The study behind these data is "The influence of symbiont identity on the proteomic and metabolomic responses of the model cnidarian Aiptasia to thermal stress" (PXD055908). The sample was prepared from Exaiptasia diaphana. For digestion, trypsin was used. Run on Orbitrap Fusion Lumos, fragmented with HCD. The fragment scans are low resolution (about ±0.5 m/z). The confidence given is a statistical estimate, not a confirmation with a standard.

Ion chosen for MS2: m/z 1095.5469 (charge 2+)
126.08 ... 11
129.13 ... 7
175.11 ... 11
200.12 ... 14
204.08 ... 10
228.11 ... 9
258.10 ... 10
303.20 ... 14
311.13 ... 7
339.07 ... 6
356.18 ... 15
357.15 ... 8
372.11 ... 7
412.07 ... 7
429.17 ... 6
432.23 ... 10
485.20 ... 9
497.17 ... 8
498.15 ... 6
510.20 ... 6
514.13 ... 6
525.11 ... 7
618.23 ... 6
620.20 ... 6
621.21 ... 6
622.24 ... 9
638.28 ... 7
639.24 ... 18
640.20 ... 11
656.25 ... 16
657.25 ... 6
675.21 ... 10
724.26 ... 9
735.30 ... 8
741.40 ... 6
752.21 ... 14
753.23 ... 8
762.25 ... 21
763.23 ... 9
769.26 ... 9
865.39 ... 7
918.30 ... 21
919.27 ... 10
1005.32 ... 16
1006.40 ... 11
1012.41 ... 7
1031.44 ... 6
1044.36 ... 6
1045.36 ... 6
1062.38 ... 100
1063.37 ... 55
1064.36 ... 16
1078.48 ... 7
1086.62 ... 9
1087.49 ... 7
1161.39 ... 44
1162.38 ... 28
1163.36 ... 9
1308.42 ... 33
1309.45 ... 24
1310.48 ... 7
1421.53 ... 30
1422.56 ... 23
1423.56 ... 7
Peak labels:
175.11  y1 +R
303.20  y3 +GA
432.23  y4 +E
618.23  y6 +GE
675.21  y7 +G
762.25  y8 +S
918.30  y10 +GV
1005.32  y11 +S
1062.38  y12 +G
1161.39  y13 +V
1308.42  y14 +F
1421.53  y15 +L
228.11  b2 +NL
356.18  b3 +Q
485.20  b4 +E
656.25  b6 +NG
769.26  b7 +I
1044.36  y12-H2O
339.07  b3-NH3
638.28  b6-H2O
639.24  b6-NH3
752.21  b7-NH3
865.39  b8-NH3
1012.41  b9-NH3
200.12  a2
741.40  a7
1086.62  precursor-H2O++
753.23  b7-NH3 isotope
763.23  y8 isotope
919.27  y10 isotope
1006.40  y11 isotope
1063.37  y12 isotope
1162.38  y13 isotope
1309.45  y14 isotope
1422.56  y15 isotope
Best hit: NLQENGILFVGSGVSGGEEGAR (prob. 0.99)
Molecular formula: C92H148N28O34
Error: +3.6 ppm
Backbone bonds with an ion: 16 of 21
Neutral mass: 2189.079 Da